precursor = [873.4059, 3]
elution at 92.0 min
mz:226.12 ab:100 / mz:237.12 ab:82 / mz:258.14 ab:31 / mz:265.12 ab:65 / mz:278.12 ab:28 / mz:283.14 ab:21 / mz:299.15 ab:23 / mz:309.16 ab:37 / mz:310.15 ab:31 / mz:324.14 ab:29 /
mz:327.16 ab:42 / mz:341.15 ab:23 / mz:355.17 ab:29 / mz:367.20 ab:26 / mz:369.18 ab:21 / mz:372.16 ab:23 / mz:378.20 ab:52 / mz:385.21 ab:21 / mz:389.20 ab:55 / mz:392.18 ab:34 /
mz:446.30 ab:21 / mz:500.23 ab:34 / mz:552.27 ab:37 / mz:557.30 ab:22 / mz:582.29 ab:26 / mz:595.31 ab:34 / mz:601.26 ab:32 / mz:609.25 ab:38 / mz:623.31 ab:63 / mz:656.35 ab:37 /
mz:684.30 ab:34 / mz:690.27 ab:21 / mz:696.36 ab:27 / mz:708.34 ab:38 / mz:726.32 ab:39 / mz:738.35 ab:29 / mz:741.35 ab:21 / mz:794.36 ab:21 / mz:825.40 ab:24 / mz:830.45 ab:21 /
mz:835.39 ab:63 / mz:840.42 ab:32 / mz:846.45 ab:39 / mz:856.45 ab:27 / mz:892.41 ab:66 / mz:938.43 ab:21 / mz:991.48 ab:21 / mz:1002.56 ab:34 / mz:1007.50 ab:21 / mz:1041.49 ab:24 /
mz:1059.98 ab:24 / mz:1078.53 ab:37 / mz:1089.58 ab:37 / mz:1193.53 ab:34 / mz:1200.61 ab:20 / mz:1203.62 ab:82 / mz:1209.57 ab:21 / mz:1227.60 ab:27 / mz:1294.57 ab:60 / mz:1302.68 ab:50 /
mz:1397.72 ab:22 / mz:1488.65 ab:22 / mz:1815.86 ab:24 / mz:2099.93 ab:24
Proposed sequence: [-17.0265]-QYPQTTTVVEGHTDSVGPDAYNQK (0.99)
Theoretical neutral mass: 2617.1932 Da | Error: +1.0 ppm | Intensity explained: 30% | Backbone bonds with an ion: 13 of 23 | Residues whose order the peaks leave open: Q1-Q4, V8-E10, G11-H12, Y21-K24
Explained peaks:
y2-NH3 258.14
int(PQT) 327.16
int(VGPD) 369.18
int(VVEG) 385.21
y4 552.27
b5 601.26
y5 623.31
b6-H2O 684.30
y6 738.35
y7 835.39
y8 892.41
y9 991.48
y20^2+ 1059.98
y10 1078.53
y11 1193.53
y12 1294.57
y14 1488.65
y17 1815.86

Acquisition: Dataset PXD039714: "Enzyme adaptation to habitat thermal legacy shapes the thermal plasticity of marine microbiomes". The protease here was trypsin. Instrument = TripleTOF 5600.